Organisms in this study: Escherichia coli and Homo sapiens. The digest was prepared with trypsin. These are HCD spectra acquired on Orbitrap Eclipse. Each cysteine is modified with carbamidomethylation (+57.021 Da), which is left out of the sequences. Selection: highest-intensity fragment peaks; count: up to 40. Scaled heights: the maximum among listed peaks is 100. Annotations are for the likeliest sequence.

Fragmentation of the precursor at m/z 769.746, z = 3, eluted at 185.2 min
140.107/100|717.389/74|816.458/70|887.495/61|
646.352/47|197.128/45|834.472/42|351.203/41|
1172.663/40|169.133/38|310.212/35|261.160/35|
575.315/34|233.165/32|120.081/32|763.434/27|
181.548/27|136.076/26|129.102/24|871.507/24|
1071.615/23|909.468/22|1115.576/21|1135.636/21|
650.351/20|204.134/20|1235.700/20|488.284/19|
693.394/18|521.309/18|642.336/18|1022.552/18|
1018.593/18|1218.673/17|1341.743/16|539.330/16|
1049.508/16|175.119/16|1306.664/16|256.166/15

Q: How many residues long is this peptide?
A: 21 amino acid residues.

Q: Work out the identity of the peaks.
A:
| m/z | ion |
|---|---|
| 120.081 | imm(F) |
| 129.102 | y1-H2O |
| 204.134 | y2 |
| 233.165 | a2 |
| 261.160 | b2 |
| 351.203 | y3 |
| 488.284 | b5 |
| 521.309 | y5 |
| 650.351 | y6 |
| 763.434 | y7 |
| 816.458 | b8 |
| 834.472 | y8 |
| 1018.593 | y9 |

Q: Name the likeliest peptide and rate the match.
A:
- LFIGGLNTETNEK(prop)ALEAVFGK | fairly high

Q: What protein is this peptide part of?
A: RNA-binding motif protein, X chromosome (RBMX, P38159, Homo sapiens), residues 10 to 30.

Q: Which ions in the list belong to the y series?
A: y2, y3, y5, y6, y7, y8 and y9.

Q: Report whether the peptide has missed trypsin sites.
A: No missed cleavages.